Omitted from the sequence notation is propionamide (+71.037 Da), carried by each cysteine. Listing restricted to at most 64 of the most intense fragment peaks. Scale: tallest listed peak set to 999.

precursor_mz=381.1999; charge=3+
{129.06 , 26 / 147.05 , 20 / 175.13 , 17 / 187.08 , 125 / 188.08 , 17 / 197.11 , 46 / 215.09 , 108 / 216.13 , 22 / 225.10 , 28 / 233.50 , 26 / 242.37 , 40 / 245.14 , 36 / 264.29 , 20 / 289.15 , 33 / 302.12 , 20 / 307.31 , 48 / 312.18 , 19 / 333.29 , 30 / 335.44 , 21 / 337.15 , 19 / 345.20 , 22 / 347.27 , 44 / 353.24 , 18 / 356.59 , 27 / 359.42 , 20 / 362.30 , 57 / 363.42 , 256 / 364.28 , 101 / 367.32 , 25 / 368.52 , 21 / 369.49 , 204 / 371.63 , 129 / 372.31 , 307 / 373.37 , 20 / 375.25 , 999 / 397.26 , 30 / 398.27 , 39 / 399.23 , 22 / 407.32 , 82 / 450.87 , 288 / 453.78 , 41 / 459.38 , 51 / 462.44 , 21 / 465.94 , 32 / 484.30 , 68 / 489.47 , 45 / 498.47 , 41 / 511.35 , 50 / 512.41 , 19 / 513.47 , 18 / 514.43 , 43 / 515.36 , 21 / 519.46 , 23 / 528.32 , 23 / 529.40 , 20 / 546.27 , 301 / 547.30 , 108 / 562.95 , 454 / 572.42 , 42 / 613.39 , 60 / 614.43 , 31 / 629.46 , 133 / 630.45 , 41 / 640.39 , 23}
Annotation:
375.25,parent-H2O^3
450.87,y8^2
407.32,y7^2
484.30,y4
613.39,y5
614.43,y5 iso1
Peptide matches:
1) QISSLEEHAK - 99%
Modified residues: none
Molecular formula: C48H80N14O18
Calculated monoisotopic mass: 1140.5775 Da
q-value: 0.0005
Protein: Aspartate--tRNA ligase (aspS, Q183H4)
Protein positions: 342-351
Measured neutral mass: 1140.578 Da

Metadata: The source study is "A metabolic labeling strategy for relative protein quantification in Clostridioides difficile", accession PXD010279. The biological source of the sample is Clostridioides difficile 630. The peptides result from digestion with trypsin. The mass spectrometer used was LTQ Orbitrap Velos, with CID as the fragmentation method. Fragment m/z values are accurate only to about 0.5.